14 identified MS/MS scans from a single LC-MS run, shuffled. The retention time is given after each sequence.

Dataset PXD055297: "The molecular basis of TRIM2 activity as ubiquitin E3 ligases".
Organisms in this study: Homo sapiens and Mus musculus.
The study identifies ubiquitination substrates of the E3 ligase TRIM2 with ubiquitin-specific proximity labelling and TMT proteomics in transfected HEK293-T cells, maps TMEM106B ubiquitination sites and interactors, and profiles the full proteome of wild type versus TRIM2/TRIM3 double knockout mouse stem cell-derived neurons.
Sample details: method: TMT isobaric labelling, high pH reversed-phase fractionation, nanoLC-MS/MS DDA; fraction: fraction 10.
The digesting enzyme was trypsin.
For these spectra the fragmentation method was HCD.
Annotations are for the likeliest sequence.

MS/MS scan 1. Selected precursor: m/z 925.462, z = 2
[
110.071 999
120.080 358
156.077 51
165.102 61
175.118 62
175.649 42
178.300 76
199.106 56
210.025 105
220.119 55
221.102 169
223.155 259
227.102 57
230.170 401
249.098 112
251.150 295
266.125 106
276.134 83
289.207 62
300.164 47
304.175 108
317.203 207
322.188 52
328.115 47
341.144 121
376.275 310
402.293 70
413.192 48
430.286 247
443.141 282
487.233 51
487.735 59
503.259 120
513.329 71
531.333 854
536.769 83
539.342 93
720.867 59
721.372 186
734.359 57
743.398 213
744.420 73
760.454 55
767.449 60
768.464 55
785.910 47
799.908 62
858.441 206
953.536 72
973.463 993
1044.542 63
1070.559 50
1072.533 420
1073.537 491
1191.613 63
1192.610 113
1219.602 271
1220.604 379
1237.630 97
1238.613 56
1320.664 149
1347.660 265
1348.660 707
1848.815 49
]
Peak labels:
110.071 immonium H
120.080 immonium F
156.077 y1
199.106 internal TP
230.170 cleaved tag
276.134 internal FQ
289.207 a1
317.203 b1
322.188 y3-H2O
328.115 internal PDD
402.293 a2
430.286 b2
443.141 internal PDDD
487.735 y8-H2O^2+
503.259 y4
513.329 b3-H2O
531.333 b3
858.441 b6
973.463 b7
1044.542 a8
1072.533 b8
1073.537 b8 M+1
1191.613 a9
1219.602 b9
1220.604 b9 M+1
1347.660 b10
Likeliest peptide: [+229.1629]-SLTPDDDVFQYLAH (confidence 0.99)
RT (min): 82.8

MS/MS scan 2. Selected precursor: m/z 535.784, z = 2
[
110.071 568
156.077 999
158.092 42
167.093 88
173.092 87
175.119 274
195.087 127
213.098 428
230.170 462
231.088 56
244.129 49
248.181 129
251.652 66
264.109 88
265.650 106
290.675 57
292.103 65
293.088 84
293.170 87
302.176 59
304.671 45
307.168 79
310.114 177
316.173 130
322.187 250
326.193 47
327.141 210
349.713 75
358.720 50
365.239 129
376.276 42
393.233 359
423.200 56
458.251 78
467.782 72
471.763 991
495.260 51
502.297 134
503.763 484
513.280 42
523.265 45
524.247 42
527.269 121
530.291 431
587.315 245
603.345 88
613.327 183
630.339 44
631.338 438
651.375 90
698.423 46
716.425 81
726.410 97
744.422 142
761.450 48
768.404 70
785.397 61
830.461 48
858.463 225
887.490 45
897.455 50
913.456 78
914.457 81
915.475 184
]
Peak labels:
110.071 immonium H
156.077 y1
195.087 y2-H2O
213.098 y2
230.170 cleaved tag
310.114 y3-NH3
327.141 y3
365.239 a1
393.233 b1
423.200 y4-NH3
458.251 b6^2+
502.297 a2
523.265 y5-H2O
524.247 y5-NH3
527.269 p-NH3^2+
530.291 b2
603.345 a3
613.327 b3-H2O
631.338 b3
716.425 a4
726.410 b4-H2O
744.422 b4
858.463 b5
Likeliest peptide: [+229.1629]-YHTINGH (confidence 0.99)
RT (min): 18.1

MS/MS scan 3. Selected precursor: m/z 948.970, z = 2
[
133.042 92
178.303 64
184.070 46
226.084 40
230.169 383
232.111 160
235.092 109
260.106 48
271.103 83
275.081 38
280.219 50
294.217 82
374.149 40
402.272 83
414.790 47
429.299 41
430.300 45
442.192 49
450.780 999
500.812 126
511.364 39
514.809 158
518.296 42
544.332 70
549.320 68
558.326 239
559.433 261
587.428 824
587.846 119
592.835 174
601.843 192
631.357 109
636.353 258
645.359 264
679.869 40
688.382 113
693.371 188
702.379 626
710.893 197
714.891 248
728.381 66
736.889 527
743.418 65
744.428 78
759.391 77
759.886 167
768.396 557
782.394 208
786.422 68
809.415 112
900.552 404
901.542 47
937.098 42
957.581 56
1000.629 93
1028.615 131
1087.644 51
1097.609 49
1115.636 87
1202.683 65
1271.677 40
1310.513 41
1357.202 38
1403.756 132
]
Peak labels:
133.042 immonium C(cam)
230.169 cleaved tag
232.111 internal C[+57.0215]V-CO
235.092 y2
260.106 internal C[+57.0215]V
275.081 internal NC[+57.0215]
374.149 internal NC[+57.0215]V
442.192 internal PTDGA
549.320 b7-H2O^2+
558.326 b7^2+
559.433 a1
587.428 b1
592.835 b8-H2O^2+
601.843 b8^2+
636.353 b9-H2O^2+
645.359 b9^2+
693.371 b10-H2O^2+
702.379 b10^2+
782.394 b11^2+
900.552 b4
957.581 b5
1028.615 b6
1087.644 a7
1115.636 b7
1202.683 b8
1310.513 y13
1403.756 b10
Likeliest peptide: [+229.1629]-K[+229.1629]PTDGASSSNC[+57.0215]VTD (confidence 0.99)
RT (min): 25.1

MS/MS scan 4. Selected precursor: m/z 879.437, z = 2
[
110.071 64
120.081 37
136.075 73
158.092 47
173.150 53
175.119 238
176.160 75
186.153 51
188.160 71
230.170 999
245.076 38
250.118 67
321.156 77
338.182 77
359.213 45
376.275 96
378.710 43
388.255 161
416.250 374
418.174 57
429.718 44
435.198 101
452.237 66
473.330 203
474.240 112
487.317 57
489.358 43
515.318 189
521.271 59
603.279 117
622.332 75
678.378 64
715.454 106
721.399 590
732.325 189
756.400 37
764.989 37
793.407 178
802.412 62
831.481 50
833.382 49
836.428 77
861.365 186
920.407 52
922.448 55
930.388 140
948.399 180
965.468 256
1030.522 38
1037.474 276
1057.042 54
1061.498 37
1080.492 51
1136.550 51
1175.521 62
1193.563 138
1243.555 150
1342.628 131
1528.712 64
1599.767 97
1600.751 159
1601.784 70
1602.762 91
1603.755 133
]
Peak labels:
136.075 immonium Y
158.092 y1-NH3
175.119 y1
230.170 cleaved tag
245.076 internal DE
321.156 y2-NH3
338.182 y2
388.255 a1
416.250 b1
435.198 y3-NH3
487.317 a2
515.318 b2
622.332 y5
678.378 b3
721.399 y6
793.407 b4
836.428 y7
922.448 b5
965.468 y8
1037.474 b6
1080.492 y9
1136.550 b7
1193.563 b8
1243.555 y10
1342.628 y11
Likeliest peptide: [+229.1629]-WVYDEDVGINYR (confidence 0.99)
RT (min): 69.2

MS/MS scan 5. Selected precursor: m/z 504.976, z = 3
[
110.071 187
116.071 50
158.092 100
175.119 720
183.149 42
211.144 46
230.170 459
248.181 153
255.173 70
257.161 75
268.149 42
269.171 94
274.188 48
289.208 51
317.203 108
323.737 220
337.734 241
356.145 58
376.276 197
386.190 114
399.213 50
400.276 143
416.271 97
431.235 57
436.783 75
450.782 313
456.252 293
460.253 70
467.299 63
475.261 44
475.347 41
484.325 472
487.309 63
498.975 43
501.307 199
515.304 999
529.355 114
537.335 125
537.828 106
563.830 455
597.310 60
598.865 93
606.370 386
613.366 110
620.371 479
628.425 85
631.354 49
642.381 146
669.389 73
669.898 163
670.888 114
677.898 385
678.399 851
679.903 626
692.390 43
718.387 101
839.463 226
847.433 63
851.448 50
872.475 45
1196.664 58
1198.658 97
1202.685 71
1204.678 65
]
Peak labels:
158.092 y1-NH3
175.119 y1
183.149 internal PL-CO
211.144 internal PL
230.170 cleaved tag
257.161 y2-NH3
274.188 y2
289.208 a1
317.203 b1
337.734 b2^2+
356.145 internal PEE
450.782 b4^2+
467.299 y4-NH3
484.325 y4
498.975 p-H2O^3+
515.304 b5^2+
563.830 b6^2+
598.865 y8^2+
613.366 y5
620.371 b7^2+
839.463 y7
Likeliest peptide: [+229.1629]-SK[+229.1629]PEEPLVR (confidence 0.99)
RT (min): 31.5

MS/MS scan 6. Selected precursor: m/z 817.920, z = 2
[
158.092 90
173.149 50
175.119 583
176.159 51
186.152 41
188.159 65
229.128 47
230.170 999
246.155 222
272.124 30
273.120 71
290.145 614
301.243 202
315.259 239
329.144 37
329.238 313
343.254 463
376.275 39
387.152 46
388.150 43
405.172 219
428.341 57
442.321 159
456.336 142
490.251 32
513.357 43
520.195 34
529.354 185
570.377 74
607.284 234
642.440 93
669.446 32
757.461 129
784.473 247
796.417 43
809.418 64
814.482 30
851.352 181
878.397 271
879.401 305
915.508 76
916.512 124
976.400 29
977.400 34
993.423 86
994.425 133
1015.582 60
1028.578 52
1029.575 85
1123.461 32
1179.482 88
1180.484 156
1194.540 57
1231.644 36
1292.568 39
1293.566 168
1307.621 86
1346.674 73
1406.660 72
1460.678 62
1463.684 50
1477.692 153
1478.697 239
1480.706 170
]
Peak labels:
158.092 y1-NH3
175.119 y1
230.170 cleaved tag
272.124 internal GVD
273.120 y2-NH3
290.145 y2
315.259 a1
329.144 internal GGVD
343.254 b1
388.150 y3-NH3
405.172 y3
428.341 a2
456.336 b2
513.357 b3
520.195 y4
570.377 b4
669.446 b5
784.473 b6
851.352 y7
915.508 b7
1179.482 y11
1292.568 y12
Likeliest peptide: [+229.1629]-LIGGVDMVTDDDR (confidence 0.99)
RT (min): 66.5

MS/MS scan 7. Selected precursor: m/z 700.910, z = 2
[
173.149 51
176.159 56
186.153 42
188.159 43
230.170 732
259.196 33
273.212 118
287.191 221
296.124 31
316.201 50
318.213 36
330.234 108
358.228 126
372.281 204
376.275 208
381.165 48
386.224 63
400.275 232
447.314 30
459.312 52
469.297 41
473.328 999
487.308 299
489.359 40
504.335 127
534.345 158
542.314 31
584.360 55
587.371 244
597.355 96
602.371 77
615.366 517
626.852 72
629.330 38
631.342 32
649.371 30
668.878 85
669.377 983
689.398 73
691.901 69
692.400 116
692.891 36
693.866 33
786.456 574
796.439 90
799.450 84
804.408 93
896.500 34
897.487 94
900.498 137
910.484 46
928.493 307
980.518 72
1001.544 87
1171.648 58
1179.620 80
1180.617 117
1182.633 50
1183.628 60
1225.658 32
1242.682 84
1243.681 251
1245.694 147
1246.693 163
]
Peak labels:
230.170 cleaved tag
259.196 a1
287.191 b1
372.281 a2
376.275 y1
400.275 b2
459.312 a3
469.297 b3-H2O
473.328 y2
487.308 b3
584.360 y3-H2O
587.371 a4
597.355 b4-H2O
602.371 y3
615.366 b4
689.398 y4
691.901 p-H2O^2+
692.400 p-NH3^2+
786.456 y5
799.450 b6
896.500 y6-H2O
897.487 y6-NH3
900.498 a7
910.484 b7-H2O
928.493 b7
1001.544 y7
Likeliest peptide: [+229.1629]-GLSQPSEPK[+229.1629] (confidence 0.99)
RT (min): 30.8

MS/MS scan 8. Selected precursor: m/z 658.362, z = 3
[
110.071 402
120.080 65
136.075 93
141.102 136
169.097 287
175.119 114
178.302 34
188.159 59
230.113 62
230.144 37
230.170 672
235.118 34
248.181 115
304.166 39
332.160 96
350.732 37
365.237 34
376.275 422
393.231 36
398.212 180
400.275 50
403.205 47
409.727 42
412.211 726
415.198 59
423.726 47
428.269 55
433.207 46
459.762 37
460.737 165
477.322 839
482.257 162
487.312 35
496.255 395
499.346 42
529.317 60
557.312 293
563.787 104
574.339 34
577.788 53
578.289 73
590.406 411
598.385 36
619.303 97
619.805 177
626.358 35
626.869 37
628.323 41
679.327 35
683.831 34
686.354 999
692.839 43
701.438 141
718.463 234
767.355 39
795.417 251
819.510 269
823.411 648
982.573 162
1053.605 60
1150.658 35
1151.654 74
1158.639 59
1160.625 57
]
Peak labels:
110.071 immonium H
136.075 immonium Y
141.102 internal PA-CO
169.097 internal PA
230.113 internal TQ
230.170 cleaved tag
235.118 internal HP
332.160 internal PAY
350.732 y4-H2O^2+
376.275 y1
400.275 a2
403.205 b5-H2O^2+
412.211 b5^2+
428.269 b2
433.207 internal PAYT
460.737 b6^2+
477.322 y2
496.255 b7^2+
529.317 a3
557.312 b3
577.788 b8^2+
578.289 b8^2+ M+1
590.406 y3
619.303 b9-H2O^2+
683.831 b10-NH3^2+
686.354 b4
701.438 y4-NH3
718.463 y4
795.417 a5
819.510 y5
823.411 b5
982.573 y6
1053.605 y7
1150.658 y8
Likeliest peptide: [+229.1629]-PTEEHPAYTQITK[+229.1629] (confidence 0.99)
RT (min): 39.3

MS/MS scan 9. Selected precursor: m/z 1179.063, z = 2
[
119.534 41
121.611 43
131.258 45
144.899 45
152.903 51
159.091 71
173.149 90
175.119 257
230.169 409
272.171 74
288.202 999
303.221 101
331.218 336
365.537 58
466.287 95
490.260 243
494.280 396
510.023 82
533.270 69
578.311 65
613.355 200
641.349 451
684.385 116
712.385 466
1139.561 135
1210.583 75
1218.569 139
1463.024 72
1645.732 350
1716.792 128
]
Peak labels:
159.091 immonium W
175.119 y1
230.169 cleaved tag
288.202 y2
303.221 a1
331.218 b1
466.287 a2
490.260 y4
494.280 b2
613.355 a3
641.349 b3
712.385 b4
1139.561 b8
1210.583 b9
1218.569 y10
1645.732 y14
1716.792 y15
Likeliest peptide: [+229.1629]-TYFAPSNEAWENLDSDIR (confidence 0.99)
RT (min): 83.3

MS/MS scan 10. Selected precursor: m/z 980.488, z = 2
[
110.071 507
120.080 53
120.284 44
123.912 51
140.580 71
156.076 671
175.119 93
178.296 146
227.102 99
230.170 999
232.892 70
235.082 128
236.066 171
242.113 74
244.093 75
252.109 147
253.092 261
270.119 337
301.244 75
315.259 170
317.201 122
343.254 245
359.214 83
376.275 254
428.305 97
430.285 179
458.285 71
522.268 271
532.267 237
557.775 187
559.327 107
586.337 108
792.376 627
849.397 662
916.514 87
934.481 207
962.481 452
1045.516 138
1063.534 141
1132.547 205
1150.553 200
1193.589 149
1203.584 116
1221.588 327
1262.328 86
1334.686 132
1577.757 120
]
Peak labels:
110.071 immonium H
156.076 y1
230.170 cleaved tag
244.093 internal NE
252.109 y2-H2O
253.092 y2-NH3
270.119 y2
315.259 a1
343.254 b1
430.285 b2
792.376 b5
849.397 b6
934.481 a7
962.481 b7
1045.516 b8-H2O
1063.534 b8
1132.547 b9-H2O
1150.553 b9
1203.584 b10-H2O
1221.588 b10
1334.686 b11
1577.757 b13
Likeliest peptide: [+229.1629]-LSSC[+57.0215]DGLTSAINELNH (confidence 0.99)
RT (min): 71.9

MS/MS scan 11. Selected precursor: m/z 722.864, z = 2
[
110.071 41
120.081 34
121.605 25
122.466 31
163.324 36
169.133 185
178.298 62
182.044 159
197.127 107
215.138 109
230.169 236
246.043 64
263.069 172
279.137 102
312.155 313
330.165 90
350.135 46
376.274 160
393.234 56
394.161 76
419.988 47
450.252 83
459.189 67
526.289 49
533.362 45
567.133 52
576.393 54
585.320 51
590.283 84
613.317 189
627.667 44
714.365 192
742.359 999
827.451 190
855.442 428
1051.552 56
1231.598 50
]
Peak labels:
169.133 internal PV-CO
197.127 internal PV
215.138 y2-CH4SO
230.169 cleaved tag
263.069 internal DM[+15.9949]
279.137 y2
312.155 internal PVD
330.165 y3-CH4SO
350.135 internal GYE
393.234 b1
394.161 y3
450.252 b2
459.189 internal PVDM[+15.9949]
585.320 a3
590.283 y5
613.317 b3
714.365 a4
742.359 b4
827.451 a5
855.442 b5
1051.552 b7
Likeliest peptide: [+229.1629]-YGYEIPVDM[+15.9949]L (confidence 0.99)
RT (min): 83.9

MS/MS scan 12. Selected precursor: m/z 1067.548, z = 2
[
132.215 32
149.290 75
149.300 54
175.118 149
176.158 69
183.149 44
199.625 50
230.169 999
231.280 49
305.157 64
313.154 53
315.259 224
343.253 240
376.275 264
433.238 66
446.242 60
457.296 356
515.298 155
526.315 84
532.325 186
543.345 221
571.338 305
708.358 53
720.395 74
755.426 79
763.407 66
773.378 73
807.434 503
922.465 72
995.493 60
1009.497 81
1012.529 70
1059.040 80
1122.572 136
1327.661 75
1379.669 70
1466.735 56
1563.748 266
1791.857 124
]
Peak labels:
175.118 y1
230.169 cleaved tag
305.157 y2-NH3
315.259 a1
343.253 b1
457.296 b2
515.298 y4-NH3
532.325 y4
543.345 a3
571.338 b3
720.395 y6
755.426 b5
773.378 y14-H2O^2+
807.434 y7
922.465 y8
995.493 b7-NH3
1009.497 y9
1012.529 b7
1059.040 p-NH3^2+
1122.572 y10
1327.661 b10
1379.669 y12
1466.735 y13
1563.748 y14
1791.857 y16
Likeliest peptide: [+229.1629]-INNPSQEISDSSTPIFR (confidence 0.99)
RT (min): 64.3

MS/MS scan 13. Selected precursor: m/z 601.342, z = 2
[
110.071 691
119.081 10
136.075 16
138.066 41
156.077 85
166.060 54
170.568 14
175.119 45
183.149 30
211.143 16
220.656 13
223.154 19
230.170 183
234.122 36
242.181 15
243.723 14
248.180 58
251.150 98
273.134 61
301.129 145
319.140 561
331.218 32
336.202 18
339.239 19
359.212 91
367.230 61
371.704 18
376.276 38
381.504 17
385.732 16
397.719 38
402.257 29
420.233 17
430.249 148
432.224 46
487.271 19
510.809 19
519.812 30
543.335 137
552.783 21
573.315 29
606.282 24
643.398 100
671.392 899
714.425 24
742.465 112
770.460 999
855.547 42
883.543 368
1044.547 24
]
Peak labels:
110.071 immonium H
136.075 immonium Y
223.154 internal IH-CO
230.170 cleaved tag
251.150 internal IH
301.129 y2-H2O
319.140 y2
331.218 a1
359.212 b1
402.257 a2
430.249 b2
432.224 y3
510.809 b8^2+
543.335 b3
643.398 a5
671.392 b5
742.465 a6
770.460 b6
855.547 a7
883.543 b7
Likeliest peptide: [+229.1629]-EAIGAVIHY (confidence 0.99)
RT (min): 60.4

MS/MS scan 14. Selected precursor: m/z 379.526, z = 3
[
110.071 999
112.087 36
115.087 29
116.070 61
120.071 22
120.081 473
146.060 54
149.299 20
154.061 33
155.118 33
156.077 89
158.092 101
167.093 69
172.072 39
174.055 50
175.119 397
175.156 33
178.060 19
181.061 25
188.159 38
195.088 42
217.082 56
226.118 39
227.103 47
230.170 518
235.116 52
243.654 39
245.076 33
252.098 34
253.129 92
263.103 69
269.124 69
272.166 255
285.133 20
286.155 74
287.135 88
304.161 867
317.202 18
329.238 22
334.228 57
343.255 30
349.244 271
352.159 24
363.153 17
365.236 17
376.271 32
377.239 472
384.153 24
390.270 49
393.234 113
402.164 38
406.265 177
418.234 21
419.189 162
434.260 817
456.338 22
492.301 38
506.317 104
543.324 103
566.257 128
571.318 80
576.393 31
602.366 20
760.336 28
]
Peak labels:
110.071 immonium H
112.087 immonium R-NH3
120.081 immonium F
158.092 y1-NH3
167.093 internal GH-CO
175.119 y1
195.088 internal GH
217.082 internal DE-CO
230.170 cleaved tag
245.076 internal DE
263.103 internal FD
285.133 internal HF
287.135 y2-NH3
304.161 y2
349.244 a1
352.159 y5^2+
377.239 b1
402.164 y3-NH3
406.265 a2
419.189 y3
434.260 b2
543.324 a3
566.257 y4
571.318 b3
760.336 y6
Likeliest peptide: [+229.1629]-FGHFDER (confidence 0.99)
RT (min): 33.2